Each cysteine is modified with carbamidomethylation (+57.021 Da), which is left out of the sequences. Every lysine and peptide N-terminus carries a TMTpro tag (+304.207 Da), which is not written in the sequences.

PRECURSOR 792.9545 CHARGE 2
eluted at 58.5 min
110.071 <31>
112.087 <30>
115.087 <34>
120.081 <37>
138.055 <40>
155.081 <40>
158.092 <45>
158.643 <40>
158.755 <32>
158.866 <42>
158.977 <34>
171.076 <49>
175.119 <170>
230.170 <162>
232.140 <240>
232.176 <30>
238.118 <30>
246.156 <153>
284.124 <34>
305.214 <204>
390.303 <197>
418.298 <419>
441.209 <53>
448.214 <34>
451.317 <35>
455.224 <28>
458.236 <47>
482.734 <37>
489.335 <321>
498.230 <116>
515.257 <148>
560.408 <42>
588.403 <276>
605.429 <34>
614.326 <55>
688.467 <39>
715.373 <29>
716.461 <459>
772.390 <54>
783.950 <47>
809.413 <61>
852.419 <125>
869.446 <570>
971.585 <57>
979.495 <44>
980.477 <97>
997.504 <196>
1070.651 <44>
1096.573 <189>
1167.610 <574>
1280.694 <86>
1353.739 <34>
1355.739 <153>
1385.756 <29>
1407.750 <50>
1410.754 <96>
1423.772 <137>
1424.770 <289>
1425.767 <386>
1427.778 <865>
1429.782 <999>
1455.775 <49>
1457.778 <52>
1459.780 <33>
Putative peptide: IAVQPGTVGPQ[Deamidated]GR (0.98)
Calculated monoisotopic mass: 1583.8956 Da
Precursor error: -0.7 ppm
Share of listed intensity explained: 54%
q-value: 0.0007
Organism: Homo sapiens
Precursor neutral mass: 1583.894 Da
Residues whose order the peaks leave open: P10-Q11
Labelled peaks: 175.12 y1+; 232.14 y2+; 458.24 y4+; 515.26 y5+; 614.33 y6+; 715.37 y7+; 772.39 y8+; 869.45 y9+; 997.50 y10+; 1096.57 y11+; 1167.61 y12+; 418.30 b1+; 489.34 b2+; 588.40 b3+; 716.46 b4+; 971.59 b7+; 1070.65 b8+; 158.09 y1-NH3+; 441.21 y4-NH3+; 498.23 y5-NH3+; 852.42 y9-NH3+; 979.50 y10-H2O+; 980.48 y10-NH3+; 390.30 a1+; 560.41 a3+; 688.47 a4+; 783.95 precursor-H2O++; 155.08 internal PG; 284.12 internal GPQ[Deamidated]; 112.09 immonium R-NH3; 305.21 whole tag

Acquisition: The sample material stems from Homo sapiens. Digestion of the proteins employed trypsin. The peptide ions were fragmented by HCD; the mass spectrometer was Orbitrap Exploris 480.